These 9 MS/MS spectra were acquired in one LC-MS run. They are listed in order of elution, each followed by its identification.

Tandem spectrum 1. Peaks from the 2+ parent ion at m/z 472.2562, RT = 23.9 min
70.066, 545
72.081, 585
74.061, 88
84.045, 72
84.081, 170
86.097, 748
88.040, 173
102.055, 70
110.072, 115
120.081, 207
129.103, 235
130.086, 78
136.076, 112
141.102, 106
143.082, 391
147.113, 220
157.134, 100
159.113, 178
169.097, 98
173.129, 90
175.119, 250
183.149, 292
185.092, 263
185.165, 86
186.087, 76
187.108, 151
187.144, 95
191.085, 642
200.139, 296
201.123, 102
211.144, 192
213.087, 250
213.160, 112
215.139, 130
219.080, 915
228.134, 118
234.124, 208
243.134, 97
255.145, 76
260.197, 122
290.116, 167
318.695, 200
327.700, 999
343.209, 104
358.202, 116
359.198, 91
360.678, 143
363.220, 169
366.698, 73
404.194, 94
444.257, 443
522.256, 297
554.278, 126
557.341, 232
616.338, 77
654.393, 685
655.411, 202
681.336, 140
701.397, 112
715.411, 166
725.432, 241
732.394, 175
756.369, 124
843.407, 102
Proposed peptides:
- SMAPLTAPR (confidence 0.99)
Molecular formula: C40H70N12O12S; Calculated mass: 942.4957 Da; Intensity explained: 52%; Bond coverage: 6 of 8; Peptide ends: one end was not made by the enzyme
Ion assignments: Imm-P = 70.066 | Imm-T = 74.061 | Imm-L/I = 86.097 | int. AP-CO = 141.102 | int. AP = 169.097 | y1 = 175.119 | int. PL-CO = 183.149 | int. LT-CO = 187.144 | a2 = 191.085 | int. PL = 211.144 | int. LT = 215.139 | b2 = 219.080 | y2-NH3 = 255.145 | b3 = 290.116 | y6-H2O++ = 318.695 | y6++ = 327.700 | y3 = 343.209 | y7++ = 363.220 | y4 = 444.257 | y5 = 557.341 | y6 = 654.393 | y7 = 725.432

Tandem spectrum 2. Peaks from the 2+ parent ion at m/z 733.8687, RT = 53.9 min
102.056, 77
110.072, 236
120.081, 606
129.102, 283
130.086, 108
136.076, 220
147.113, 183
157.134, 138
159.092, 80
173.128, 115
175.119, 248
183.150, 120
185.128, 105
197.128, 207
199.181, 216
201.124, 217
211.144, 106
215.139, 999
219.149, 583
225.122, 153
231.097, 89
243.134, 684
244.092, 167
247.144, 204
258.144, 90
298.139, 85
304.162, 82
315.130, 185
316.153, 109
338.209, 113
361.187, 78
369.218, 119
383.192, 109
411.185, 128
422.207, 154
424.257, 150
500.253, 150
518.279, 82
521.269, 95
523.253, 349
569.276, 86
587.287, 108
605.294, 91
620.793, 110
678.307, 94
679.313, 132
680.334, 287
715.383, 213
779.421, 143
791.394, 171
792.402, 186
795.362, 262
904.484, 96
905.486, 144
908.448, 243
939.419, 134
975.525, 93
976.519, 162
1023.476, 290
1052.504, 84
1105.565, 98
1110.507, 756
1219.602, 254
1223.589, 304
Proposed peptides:
- EIISDLDNYVER with an M+1 precursor (confidence 0.90)
Molecular formula: C63H100N16O24; Calculated mass: 1464.7096 Da; Intensity explained: 38%; Bond coverage: 8 of 11
Ion assignments: a1 = 102.056 | Imm-Y = 136.076 | y1 = 175.119 | a2 = 215.139 | b2-H2O = 225.122 | b2 = 243.134 | int. ISD-H2O = 298.139 | y2 = 304.162 | int. ISD = 316.153 | b3-H2O = 338.209 | y5 = 680.334 | y6 = 795.362 | y7 = 908.448 | y8 = 1023.476 | y9 = 1110.507 | y10 = 1223.589

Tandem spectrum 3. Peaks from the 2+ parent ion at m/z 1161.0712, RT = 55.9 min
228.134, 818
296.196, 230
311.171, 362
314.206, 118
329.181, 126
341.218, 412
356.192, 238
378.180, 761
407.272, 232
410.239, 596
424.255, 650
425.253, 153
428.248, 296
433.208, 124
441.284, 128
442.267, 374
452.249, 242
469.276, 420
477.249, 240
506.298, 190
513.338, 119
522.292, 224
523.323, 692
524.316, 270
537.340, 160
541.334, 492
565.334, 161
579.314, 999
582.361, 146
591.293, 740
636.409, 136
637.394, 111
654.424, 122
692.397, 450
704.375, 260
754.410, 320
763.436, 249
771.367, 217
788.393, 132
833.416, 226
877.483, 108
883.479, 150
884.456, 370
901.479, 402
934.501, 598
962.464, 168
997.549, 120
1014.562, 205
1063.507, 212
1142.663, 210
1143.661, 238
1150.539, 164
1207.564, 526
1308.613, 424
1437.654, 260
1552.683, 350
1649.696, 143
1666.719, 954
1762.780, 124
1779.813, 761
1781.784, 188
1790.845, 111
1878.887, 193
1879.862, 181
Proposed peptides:
- INLTVINDETGSTEEINVC(cam)AK with an M+1 precursor (confidence 0.99)
Molecular formula: C96H162N26O38S; Calculated mass: 2319.1264 Da; Intensity explained: 58%; Bond coverage: 17 of 20
Ion assignments: b2 = 228.134 | int. LTV-H2O = 296.196 | int. NLT-H2O = 311.171 | int. LTV = 314.206 | int. NLT = 329.181 | b3 = 341.218 | y3 = 378.180 | b4-H2O = 424.255 | int. NLTV = 428.248 | b4 = 442.267 | y4 = 477.249 | a5 = 513.338 | b5-H2O = 523.323 | b5 = 541.334 | y5 = 591.293 | b6-H2O = 636.409 | b6-NH3 = 637.394 | b6 = 654.424 | y6 = 704.375 | y7 = 833.416 | b8 = 883.479 | y8 = 962.464 | y9 = 1063.507 | y10 = 1150.539 | y11 = 1207.564 | y12 = 1308.613 | y13 = 1437.654 | y14 = 1552.683 | y15-NH3 = 1649.696 | y15 = 1666.719 | y16-NH3 = 1762.780 | y16 = 1779.813 | y17 = 1878.887

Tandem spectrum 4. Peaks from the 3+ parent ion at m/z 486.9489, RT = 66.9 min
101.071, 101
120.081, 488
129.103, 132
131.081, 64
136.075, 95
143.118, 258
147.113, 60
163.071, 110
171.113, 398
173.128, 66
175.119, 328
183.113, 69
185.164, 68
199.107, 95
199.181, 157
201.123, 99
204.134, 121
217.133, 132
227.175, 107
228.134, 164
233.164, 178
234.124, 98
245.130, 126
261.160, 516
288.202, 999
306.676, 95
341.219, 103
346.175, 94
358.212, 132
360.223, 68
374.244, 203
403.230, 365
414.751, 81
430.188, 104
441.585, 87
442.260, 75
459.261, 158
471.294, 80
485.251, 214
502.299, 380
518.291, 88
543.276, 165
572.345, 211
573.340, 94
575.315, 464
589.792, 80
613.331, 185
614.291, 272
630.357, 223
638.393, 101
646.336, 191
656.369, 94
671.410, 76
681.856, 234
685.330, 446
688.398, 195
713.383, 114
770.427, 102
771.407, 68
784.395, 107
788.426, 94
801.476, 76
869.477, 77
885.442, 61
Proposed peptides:
- SDINILLLGGTGVGK with an M+2 precursor (confidence 0.85)
- anything else (confidence 0.15)
Molecular formula: C64H113N17O21; Calculated mass: 1455.8297 Da; Intensity explained: 14%; Bond coverage: 9 of 14
Ion assignments: y1-H2O = 129.103 | y1 = 147.113 | y2 = 204.134 | y4 = 360.223 | b4 = 430.188 | y6 = 518.291 | b5 = 543.276 | y7 = 575.315 | b6 = 656.369 | y8 = 688.398 | y9 = 801.476

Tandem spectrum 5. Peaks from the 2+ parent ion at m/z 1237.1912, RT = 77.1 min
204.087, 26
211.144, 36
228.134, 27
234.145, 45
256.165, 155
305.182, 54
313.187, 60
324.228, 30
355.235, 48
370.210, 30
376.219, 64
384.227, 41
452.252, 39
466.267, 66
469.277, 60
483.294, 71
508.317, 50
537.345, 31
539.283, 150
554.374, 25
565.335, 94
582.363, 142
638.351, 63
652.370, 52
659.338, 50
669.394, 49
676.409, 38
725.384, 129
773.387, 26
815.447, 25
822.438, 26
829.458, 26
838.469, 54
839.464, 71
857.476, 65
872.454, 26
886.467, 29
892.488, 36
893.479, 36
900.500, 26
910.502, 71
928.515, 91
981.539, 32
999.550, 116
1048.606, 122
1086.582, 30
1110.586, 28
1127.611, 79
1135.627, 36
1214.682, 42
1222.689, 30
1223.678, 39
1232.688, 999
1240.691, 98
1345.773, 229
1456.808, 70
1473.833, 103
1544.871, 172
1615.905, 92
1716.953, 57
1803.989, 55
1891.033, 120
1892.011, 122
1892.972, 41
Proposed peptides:
- GVVVNISSTAAQIPSPLLSVYAASK with an M+1 precursor (confidence 0.99)
Molecular formula: C111H186N28O35; Calculated mass: 2471.3635 Da; Intensity explained: 84%; Bond coverage: 20 of 24
Ion assignments: int. IP = 211.144 | int. NI = 228.134 | y2 = 234.145 | b3 = 256.165 | y3 = 305.182 | int. VVN = 313.187 | int. PLL = 324.228 | b4 = 355.235 | y4 = 376.219 | int. AAQI = 384.227 | b5-NH3 = 452.252 | b5 = 469.277 | int. PSPLL = 508.317 | y5 = 539.283 | b6-NH3 = 565.335 | b6 = 582.363 | y6 = 638.351 | b7-NH3 = 652.370 | b7 = 669.394 | y7 = 725.384 | y8 = 838.469 | b9-H2O = 839.464 | b9 = 857.476 | b10-H2O = 910.502 | b10 = 928.515 | b11-H2O = 981.539 | b11 = 999.550 | y10 = 1048.606 | b12-NH3 = 1110.586 | b12 = 1127.611 | y11 = 1135.627 | y12-H2O = 1214.682 | b13-H2O = 1222.689 | y12 = 1232.688 | b13 = 1240.691 | y13 = 1345.773 | y14-NH3 = 1456.808 | y14 = 1473.833 | y15 = 1544.871 | y16 = 1615.905 | y17 = 1716.953 | y18 = 1803.989 | y19 = 1891.033

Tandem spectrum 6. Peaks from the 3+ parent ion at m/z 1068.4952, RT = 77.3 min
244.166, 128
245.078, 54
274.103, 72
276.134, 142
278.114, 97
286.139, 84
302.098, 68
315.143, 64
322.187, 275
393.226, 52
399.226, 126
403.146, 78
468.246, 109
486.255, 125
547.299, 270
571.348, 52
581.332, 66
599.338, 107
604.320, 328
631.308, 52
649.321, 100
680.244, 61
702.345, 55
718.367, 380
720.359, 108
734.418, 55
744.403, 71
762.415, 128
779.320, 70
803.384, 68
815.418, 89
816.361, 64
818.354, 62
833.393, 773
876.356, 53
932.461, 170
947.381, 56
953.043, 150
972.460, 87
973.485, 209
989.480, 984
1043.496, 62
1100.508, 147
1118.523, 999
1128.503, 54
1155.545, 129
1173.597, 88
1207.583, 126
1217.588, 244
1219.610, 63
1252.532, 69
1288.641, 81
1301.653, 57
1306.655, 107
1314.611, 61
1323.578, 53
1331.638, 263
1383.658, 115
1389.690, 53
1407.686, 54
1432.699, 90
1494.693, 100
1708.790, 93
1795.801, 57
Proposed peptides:
- LGLDSLYAGTTDVTGDEYNVEGVDNGPGAFR with an M+1 precursor (confidence 0.99)
Molecular formula: C138H208N36O52; Calculated mass: 3201.4738 Da; Intensity explained: 81%; Bond coverage: 19 of 30
Ion assignments: int. DE = 245.078 | int. TGD = 274.103 | int. GAF = 276.134 | int. YN = 278.114 | int. GLD = 286.139 | int. GDE = 302.098 | y2 = 322.187 | y3 = 393.226 | b4 = 399.226 | int. TGDE = 403.146 | b5-H2O = 468.246 | b5 = 486.255 | y5 = 547.299 | a6 = 571.348 | b6-H2O = 581.332 | b6 = 599.338 | y6 = 604.320 | y7 = 718.367 | b7-H2O = 744.403 | b7 = 762.415 | y15-H2O++ = 803.384 | b8-H2O = 815.418 | y8-NH3 = 816.361 | y8 = 833.393 | y9 = 932.461 | y10-NH3 = 972.460 | b10-H2O = 973.485 | y10 = 989.480 | y11-H2O = 1100.508 | y11 = 1118.523 | b12 = 1207.583 | y12 = 1217.588 | b13-H2O = 1288.641 | b13 = 1306.655 | y13-NH3 = 1314.611 | y13 = 1331.638 | b14-H2O = 1389.690 | b14 = 1407.686 | y14 = 1494.693 | b17 = 1708.790 | y17 = 1795.801

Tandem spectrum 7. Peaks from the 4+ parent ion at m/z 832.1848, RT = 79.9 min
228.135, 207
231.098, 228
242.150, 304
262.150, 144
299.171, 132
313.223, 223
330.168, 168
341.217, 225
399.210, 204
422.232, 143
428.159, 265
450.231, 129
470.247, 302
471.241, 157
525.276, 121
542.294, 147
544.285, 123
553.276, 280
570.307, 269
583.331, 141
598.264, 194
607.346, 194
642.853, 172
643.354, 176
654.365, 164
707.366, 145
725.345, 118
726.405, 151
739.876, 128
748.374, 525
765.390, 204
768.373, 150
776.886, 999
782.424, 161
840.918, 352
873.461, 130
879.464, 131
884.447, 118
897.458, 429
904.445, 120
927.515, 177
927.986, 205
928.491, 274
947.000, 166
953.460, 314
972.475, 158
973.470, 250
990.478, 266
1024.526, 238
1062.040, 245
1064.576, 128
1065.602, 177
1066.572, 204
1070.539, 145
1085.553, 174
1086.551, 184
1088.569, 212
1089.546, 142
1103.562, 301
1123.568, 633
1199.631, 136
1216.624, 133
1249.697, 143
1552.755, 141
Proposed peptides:
- AIGVASQVFNTLTEVIQGPC(cam)TLNQQALAHSR with an M+2 precursor (confidence 0.95)
Molecular formula: C143H235N43O46S; Calculated mass: 3322.7092 Da; Intensity explained: 46%; Bond coverage: 17 of 30
Ion assignments: int. QV = 228.135 | int. TE = 231.098 | b3 = 242.150 | y2 = 262.150 | int. IQG = 299.171 | a4 = 313.223 | int. TEV = 330.168 | b4 = 341.217 | y3 = 399.210 | y4 = 470.247 | y5 = 583.331 | y6 = 654.365 | b8 = 726.405 | y13++ = 748.374 | y7-NH3 = 765.390 | y14-NH3++ = 768.373 | y14++ = 776.886 | y7 = 782.424 | y15++ = 840.918 | y16++ = 897.458 | y17++ = 947.000 | y9 = 1024.526 | y19++ = 1062.040 | b11 = 1088.569 | y14 = 1552.755

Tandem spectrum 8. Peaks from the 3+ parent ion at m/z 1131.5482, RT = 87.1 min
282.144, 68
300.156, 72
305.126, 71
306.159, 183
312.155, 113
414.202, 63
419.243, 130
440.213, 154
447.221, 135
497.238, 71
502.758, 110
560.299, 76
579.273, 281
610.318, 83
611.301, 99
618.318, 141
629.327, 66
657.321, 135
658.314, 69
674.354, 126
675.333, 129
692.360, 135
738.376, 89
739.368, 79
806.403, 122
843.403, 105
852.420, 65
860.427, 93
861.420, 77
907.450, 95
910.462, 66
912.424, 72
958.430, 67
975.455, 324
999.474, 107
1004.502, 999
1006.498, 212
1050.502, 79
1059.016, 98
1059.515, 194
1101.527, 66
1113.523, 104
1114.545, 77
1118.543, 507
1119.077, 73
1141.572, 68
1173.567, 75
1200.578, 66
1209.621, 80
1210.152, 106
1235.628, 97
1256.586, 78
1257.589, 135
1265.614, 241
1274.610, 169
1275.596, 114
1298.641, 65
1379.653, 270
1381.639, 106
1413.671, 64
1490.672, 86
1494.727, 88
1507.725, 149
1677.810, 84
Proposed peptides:
- LFGELNWDPTTPVDQGLQNFNPTNLC(cam)IMR with an M+2 precursor (confidence 0.98)
Molecular formula: C150H228N40O46S2; Calculated mass: 3389.6173 Da; Intensity explained: 73%; Bond coverage: 19 of 28
Ion assignments: int. GEL-H2O = 282.144 | int. GEL = 300.156 | y2 = 306.159 | int. PVD = 312.155 | y3 = 419.243 | int. PVDQ = 440.213 | b4 = 447.221 | int. PVDQG = 497.238 | y8++ = 502.758 | b5 = 560.299 | y4 = 579.273 | int. PVDQGL = 610.318 | int. PTTPVD = 611.301 | b6-NH3 = 657.321 | b6 = 674.354 | y5-NH3 = 675.333 | y5 = 692.360 | y6 = 806.403 | b7-NH3 = 843.403 | b7 = 860.427 | y7 = 907.450 | b8-NH3 = 958.430 | b8 = 975.455 | y8 = 1004.502 | y18-NH3++ = 1050.502 | y18++ = 1059.016 | y18++ isotope = 1059.515 | y9-NH3 = 1101.527 | y9 = 1118.543 | b10 = 1173.567 | b11-H2O = 1256.586 | b11-NH3 = 1257.589 | y10 = 1265.614 | b11 = 1274.610 | y11 = 1379.653 | y12-NH3 = 1490.672 | y12 = 1507.725 | y14 = 1677.810

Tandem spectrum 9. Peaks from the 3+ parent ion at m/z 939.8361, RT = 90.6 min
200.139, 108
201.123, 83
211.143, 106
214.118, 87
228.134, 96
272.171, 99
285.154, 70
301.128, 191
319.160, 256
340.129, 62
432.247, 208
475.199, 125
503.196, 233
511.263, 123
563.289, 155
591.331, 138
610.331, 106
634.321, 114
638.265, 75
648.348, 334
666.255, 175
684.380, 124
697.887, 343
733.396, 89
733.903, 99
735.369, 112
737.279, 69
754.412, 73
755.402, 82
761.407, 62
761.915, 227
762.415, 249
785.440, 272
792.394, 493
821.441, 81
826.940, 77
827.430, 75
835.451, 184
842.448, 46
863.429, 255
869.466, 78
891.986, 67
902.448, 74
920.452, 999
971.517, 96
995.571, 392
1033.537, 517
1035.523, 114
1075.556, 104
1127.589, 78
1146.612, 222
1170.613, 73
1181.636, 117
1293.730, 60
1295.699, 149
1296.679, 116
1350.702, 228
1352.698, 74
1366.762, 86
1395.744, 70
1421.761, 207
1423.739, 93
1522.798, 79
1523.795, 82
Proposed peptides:
- VRPTVMTPIWNVAGFLLGAGTAMLGDK with an M+2 precursor (confidence 0.99)
Molecular formula: C128H207N33O34S2; Calculated mass: 2814.4925 Da; Intensity explained: 76%; Bond coverage: 18 of 26
Ion assignments: int. TV = 201.123 | int. PI = 211.143 | int. NV = 214.118 | int. VAG = 228.134 | int. NVA = 285.154 | int. WN = 301.128 | y3 = 319.160 | y4 = 432.247 | int. PIWN = 511.263 | y5 = 563.289 | b10++ = 591.331 | int. PIWNV = 610.331 | y6 = 634.321 | b11++ = 648.348 | b6 = 684.380 | b12++ = 697.887 | b13++ = 733.396 | b13++ isotope = 733.903 | y7 = 735.369 | b14++ = 761.915 | b14++ isotope = 762.415 | b7 = 785.440 | y8 = 792.394 | b15-NH3++ = 826.940 | b15++ = 835.451 | y9 = 863.429 | b16++ = 891.986 | y10-H2O = 902.448 | y10 = 920.452 | b9 = 995.571 | y11 = 1033.537 | y12 = 1146.612 | b10 = 1181.636 | b11 = 1295.699 | y14 = 1350.702 | y15 = 1421.761 | b14 = 1522.798 | b14 isotope = 1523.795

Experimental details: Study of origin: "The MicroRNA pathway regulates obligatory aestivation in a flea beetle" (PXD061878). Source species: Psylliodes chrysocephalus. Conditions of this sample: material: whole body, adult females (pool of 4). Peptides were produced with trypsin as the protease. The fragmentation method was HCD, and the measurements were made on Q Exactive.